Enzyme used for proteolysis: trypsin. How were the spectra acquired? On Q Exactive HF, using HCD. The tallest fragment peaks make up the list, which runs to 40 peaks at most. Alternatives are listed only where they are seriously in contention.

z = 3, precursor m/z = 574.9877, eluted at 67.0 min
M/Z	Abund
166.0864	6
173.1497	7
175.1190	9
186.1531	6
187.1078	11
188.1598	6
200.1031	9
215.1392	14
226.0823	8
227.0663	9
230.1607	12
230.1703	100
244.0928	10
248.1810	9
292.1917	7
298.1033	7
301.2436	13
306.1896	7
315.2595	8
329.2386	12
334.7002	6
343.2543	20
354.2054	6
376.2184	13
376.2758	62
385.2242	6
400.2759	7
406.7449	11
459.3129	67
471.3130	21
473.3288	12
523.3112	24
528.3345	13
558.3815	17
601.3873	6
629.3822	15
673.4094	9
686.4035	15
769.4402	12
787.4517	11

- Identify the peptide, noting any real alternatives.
  * [TMT6plex]-LQGTGTAQDVM[Oxidation]K[TMT6plex]	very high

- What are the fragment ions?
  tag ion: 230.1703
a1: 315.2595
b1: 343.2543
y1: 376.2758
y2-CH4SO: 459.3129
b2: 471.3130
y2: 523.3112
b3: 528.3345
y3-CH4SO: 558.3815
a4: 601.3873
b4: 629.3822
y4-CH4SO: 673.4094
b5: 686.4035
b6-H2O: 769.4402
b6: 787.4517

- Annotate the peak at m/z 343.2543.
  The peak at m/z 343.2543 belongs to b1, i.e. the first residue (L), charge 1+.

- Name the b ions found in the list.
  b1, b2, b3, b4, b5 and b6.

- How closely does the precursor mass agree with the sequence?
  The m/z calculates to 574.9869, so the error is +1.5 ppm.

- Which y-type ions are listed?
  y1 and y2.